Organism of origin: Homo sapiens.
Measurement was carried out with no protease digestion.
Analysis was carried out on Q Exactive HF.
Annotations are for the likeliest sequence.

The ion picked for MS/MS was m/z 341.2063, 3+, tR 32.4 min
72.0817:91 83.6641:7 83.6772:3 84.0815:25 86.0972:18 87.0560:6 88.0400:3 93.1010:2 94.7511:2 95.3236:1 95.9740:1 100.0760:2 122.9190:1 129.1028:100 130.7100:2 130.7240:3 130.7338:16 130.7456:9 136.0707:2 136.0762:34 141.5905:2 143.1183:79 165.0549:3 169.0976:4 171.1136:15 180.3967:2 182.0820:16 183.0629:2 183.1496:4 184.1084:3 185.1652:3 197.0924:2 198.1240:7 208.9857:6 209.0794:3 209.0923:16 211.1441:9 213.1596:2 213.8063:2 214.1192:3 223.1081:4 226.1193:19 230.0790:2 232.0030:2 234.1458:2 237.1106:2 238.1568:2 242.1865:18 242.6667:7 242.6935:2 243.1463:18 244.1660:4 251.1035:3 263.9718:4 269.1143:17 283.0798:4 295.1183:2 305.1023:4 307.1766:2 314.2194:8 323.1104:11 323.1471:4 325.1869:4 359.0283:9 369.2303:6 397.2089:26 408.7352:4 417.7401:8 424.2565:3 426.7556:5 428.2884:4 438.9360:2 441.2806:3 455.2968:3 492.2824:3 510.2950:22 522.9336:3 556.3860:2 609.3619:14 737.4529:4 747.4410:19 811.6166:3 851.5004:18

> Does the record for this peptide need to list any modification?
No, there is none to report.

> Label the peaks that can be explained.
182.0820  y1 +Y
269.1143  y2 +S
397.2089  y3 +K
510.2950  y4 +I
609.3619  y5 +V
737.4529  y6 +K
369.2303  y6^2
851.5004  y7 +N
171.1136  b2 +AV
251.1035  y2-H2O
492.2824  y4-H2O
417.7401  y7-NH3^2
198.1240  b4-H2O^2
143.1183  a2
185.1652  int. VI-CO
213.1596  int. VI
214.1192  int. VN
242.1865  int. IK
243.1463  int. NK
428.2884  int. VIKS
441.2806  int. VNKV
455.2968  int. NKVI
72.0817  imm V
84.0815  imm K-NH3
86.0972  imm L/I
87.0560  imm N
136.0762  imm Y

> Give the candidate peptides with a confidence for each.
AVNKVIKSY (0.99)

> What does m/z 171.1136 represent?
m/z 171.1136: b2, the first 2 residues (AV), charge 1+.

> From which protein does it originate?
26S proteasome regulatory subunit 7 (PSMC2, P35998), residues 412 to 420.

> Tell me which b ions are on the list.
b2.

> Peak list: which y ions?
y1, y2, y3, y4, y5, y6 and y7.